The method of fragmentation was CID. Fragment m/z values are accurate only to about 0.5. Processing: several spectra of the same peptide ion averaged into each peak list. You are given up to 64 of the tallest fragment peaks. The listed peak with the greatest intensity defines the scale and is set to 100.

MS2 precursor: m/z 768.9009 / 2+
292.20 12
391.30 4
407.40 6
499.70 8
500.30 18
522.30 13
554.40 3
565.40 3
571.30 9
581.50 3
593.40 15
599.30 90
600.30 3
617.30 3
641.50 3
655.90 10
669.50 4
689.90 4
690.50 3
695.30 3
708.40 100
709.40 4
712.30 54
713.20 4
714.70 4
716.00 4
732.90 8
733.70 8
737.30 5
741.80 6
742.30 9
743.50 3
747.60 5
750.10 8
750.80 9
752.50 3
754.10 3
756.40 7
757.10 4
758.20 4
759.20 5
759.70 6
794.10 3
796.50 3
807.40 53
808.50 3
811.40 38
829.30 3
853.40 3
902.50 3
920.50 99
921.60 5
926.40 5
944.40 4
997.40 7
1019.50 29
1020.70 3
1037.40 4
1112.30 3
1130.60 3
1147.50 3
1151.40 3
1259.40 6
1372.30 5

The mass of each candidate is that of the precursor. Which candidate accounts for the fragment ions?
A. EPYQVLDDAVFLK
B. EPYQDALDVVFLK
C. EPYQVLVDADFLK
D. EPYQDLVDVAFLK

C

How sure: very high
Ion assignments: {"708.40": "y6", "920.50": "y8", "599.30": "b5-H2O", "712.30": "b6-H2O", "807.40": "y7", "811.40": "b7-H2O", "1019.50": "y9", "500.30": "b4-H2O", "593.40": "y5", "522.30": "y4", "655.90": "y11²⁺", "407.40": "y3", "926.40": "b8-H2O", "921.60": "y8 13C", "713.20": "b6-H2O 13C", "709.40": "y6 13C", "944.40": "b8", "808.50": "y7 13C", "902.50": "y8-H2O", "617.30": "b5"}